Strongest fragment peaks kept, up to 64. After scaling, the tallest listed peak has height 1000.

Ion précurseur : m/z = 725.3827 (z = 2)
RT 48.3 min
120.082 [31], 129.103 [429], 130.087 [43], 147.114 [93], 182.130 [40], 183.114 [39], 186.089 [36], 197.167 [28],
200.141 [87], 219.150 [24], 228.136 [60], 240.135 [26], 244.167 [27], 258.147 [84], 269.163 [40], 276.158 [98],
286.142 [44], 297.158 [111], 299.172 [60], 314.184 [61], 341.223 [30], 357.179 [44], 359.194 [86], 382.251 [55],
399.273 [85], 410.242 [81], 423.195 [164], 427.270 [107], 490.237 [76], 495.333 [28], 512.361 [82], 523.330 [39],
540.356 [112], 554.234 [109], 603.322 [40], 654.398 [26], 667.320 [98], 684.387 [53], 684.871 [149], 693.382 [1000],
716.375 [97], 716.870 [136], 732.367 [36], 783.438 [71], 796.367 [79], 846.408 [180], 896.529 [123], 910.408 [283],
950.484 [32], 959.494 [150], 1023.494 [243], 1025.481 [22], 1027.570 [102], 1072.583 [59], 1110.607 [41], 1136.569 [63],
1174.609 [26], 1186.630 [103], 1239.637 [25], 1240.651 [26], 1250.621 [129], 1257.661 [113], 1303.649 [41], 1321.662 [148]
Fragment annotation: 129.103 [y1-H2O] | 130.087 [y1-NH3] | 147.114 [y1] | 182.130 [b2-H2O] | 183.114 [b2-NH3] | 186.089 [int(AN)] | 200.141 [b2] | 228.136 [int(NL)] | 258.147 [y2-H2O] | 276.158 [y2] | 297.158 [b3-NH3] | 299.172 [int(ANL)] | 314.184 [b3] | 341.223 [int(NLI)] | 357.179 [int(INE)] | 359.194 [y3-CH4SO] | 399.273 [a4] | 410.242 [b4-NH3] | 423.195 [y3] | 427.270 [b4] | 490.237 [y4-CH4SO] | 512.361 [a5] | 523.330 [b5-NH3] | 540.356 [b5] | 554.234 [y4] | 603.322 [y5-CH4SO] | 654.398 [b6] | 667.320 [y5] | 693.382 [precursor-CH4SO++] | 716.375 [precursor-H2O++] | 716.870 [precursor-NH3++] | 732.367 [y6-CH4SO] | 783.438 [b7] | 796.367 [y6] | 846.408 [y7-CH4SO] | 896.529 [b8] | 910.408 [y7] | 959.494 [y8-CH4SO] | 1023.494 [y8] | 1027.570 [b9] | 1072.583 [y9-CH4SO] | 1110.607 [b10-CH4SO] | 1136.569 [y9] | 1174.609 [b10] | 1186.630 [y10-CH4SO] | 1250.621 [y10] | 1257.661 [y11-CH4SO] | 1303.649 [b11] | 1321.662 [y11]
Peptide call: KANLINELMM[Oxidation]EK (confidence 99%)
Modifications: oxidation on M10
Formula: C61H108N16O20S2
Monoisotopic mass: 1448.7367 Da
Mass error: +9.7 ppm
Matched intensity: 90%
Bonds covered: 11 of 11
Protein: Protein phosphatase 1E (PPM1E, Q8WY54)
Precursor neutral mass: 1448.751 Da

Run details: Sampled organism(s): Homo sapiens. Protease: trypsin. Frag. method: HCD.